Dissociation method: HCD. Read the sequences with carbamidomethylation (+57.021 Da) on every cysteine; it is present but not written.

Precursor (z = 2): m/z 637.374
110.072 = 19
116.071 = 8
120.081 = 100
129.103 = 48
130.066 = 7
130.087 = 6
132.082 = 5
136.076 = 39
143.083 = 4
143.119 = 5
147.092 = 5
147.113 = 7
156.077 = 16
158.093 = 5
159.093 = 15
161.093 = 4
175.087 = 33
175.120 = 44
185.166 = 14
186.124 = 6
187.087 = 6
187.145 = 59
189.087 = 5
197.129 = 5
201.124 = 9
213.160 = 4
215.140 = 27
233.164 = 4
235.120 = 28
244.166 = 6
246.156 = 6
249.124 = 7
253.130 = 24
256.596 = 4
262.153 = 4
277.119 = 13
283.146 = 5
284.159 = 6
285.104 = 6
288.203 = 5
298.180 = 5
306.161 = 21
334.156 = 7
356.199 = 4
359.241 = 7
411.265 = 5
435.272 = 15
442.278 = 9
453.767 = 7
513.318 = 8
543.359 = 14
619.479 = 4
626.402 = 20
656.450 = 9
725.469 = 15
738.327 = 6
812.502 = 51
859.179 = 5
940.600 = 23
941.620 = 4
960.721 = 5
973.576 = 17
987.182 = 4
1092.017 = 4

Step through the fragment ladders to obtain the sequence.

The uncharged mass of the precursor at m/z 637.374 (2+) is 1272.733 Da.

y ions in order from the C-terminus, measured from water plus a proton (19.018):
y1 175.120: +156.102 = R
y2 288.203: +113.083 = L/I
y4 442.278: +154.075 = a gap that could be G + P
y5 513.318: +71.040 = A
y6 626.402: +113.084 = L/I
y7 725.469: +99.067 = V
y8 812.502: +87.033 = S
y9 940.600: +128.098 = K
From the final y ion to the whole peptide (MH+): 333.14 = a gap that could be F + W

Together the steps give [333.14 Da]KSVLA[154.075 Da]LR, with each open stretch written as its mass. L stands for leucine or isoleucine, which have the same mass.

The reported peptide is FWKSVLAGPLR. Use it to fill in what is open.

Gap 333.14 -> FW (333.148)
Gap 154.075 -> GP (154.074)
The whole peptide comes to 1272.734 Da, against 1272.733 measured.

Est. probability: 99%
Fragment matches: 175.120 y1+ +R | 288.203 y2+ +L | 442.278 y4+ +GP | 513.318 y5+ +A | 626.402 y6+ +L | 725.469 y7+ +V | 812.502 y8+ +S | 940.600 y9+ +K | 334.156 b2+ +FW | 158.093 y1-NH3+ | 306.161 a2+ | 120.081 imm F | 159.093 imm W